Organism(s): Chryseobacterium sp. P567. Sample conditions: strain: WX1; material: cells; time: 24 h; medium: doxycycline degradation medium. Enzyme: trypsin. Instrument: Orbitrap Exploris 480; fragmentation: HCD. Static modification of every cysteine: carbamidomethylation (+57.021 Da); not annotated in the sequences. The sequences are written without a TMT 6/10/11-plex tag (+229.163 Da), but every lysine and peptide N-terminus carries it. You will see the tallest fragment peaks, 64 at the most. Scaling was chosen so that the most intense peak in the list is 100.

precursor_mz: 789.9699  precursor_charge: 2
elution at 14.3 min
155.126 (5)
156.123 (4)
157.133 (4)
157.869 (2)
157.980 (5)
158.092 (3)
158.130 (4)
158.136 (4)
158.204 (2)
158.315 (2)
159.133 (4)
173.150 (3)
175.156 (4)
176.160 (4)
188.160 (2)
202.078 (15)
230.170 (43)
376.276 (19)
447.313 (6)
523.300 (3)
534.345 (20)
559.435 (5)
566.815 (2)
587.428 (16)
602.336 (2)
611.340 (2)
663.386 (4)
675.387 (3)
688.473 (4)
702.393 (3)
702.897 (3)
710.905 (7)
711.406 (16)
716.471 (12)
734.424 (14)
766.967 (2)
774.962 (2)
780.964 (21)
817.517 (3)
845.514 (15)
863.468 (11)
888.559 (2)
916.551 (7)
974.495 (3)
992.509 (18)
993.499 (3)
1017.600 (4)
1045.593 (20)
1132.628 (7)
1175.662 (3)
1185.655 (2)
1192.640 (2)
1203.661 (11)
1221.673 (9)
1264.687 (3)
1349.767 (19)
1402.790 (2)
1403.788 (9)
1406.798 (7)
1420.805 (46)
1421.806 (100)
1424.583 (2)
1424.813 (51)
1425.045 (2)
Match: KEEAESAK - 99%
Modifications: only the fixed ones
Molecular formula: C60[13C]12H122N13[15N]3O22
Error: +1.2 ppm
Matched intensity: 44%
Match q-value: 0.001
Measured neutral mass: 1577.925 Da
Order taken from the database: none
Assignments:
m/z 230.170: intact tag
m/z 780.964: p-H2O++
m/z 1045.593: b5
m/z 534.345: y3
m/z 376.276: y1
m/z 992.509: y7
m/z 587.428: b1
m/z 845.514: b3
m/z 734.424: y5
m/z 716.471: b2
m/z 1203.661: b7
m/z 863.468: y6
m/z 916.551: b4
m/z 1132.628: b6
m/z 447.313: y2
m/z 559.435: a1
m/z 663.386: y4
m/z 688.473: a2
m/z 1017.600: a5
m/z 1175.662: a7
m/z 817.517: a3
m/z 974.495: y7-H2O
m/z 523.300: b5++
m/z 888.559: a4
m/z 566.815: b6++
m/z 602.336: b7++
m/z 1185.655: b7-H2O